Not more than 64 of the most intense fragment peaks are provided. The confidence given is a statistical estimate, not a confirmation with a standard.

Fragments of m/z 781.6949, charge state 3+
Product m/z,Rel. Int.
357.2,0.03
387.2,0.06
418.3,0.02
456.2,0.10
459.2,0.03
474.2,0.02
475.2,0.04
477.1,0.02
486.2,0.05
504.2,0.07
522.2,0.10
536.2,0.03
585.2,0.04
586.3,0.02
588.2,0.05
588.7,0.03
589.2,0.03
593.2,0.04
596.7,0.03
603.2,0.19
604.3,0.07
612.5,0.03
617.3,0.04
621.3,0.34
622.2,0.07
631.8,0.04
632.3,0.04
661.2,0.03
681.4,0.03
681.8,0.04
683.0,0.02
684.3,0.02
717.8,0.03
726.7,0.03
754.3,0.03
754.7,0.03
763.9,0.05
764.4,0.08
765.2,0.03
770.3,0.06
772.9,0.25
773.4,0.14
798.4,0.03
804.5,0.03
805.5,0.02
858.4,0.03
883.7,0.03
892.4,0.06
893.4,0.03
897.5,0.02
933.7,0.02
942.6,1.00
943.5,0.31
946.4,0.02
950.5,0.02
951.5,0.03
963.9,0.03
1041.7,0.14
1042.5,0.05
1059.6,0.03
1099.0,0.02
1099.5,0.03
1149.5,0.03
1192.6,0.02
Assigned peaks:
357.2	b4
418.3	y4
475.2	y5
486.2	b5
588.2	y6
603.2	b11-H2O++
892.4	b8
893.4	b8 isotope
950.5	y9
Leading candidate: VGEAEC[Carbamidomethyl]FVTETGLNTM[Oxidation]IGEAAK - good
Theoretical neutral mass: 2342.0770 Da; Intensity explained: 11%; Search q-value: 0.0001; Protein: Plasma membrane ATPase (AB1Y20_014485, A0AB34IDV0); Residues: 192-213; Order not shown by the fragments: V1-A4, C6-V8, T9-L13, N14-M16, E19-K22

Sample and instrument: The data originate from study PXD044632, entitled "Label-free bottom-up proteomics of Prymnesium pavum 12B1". This one is from Prymnesium parvum. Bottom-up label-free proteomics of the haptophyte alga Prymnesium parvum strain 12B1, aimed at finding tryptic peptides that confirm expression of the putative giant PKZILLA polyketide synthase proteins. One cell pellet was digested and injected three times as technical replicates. enzyme=trypsin. How were the spectra acquired? On Orbitrap Fusion, using CID. Fragments were measured at unit resolution, so match them within 0.5 m/z.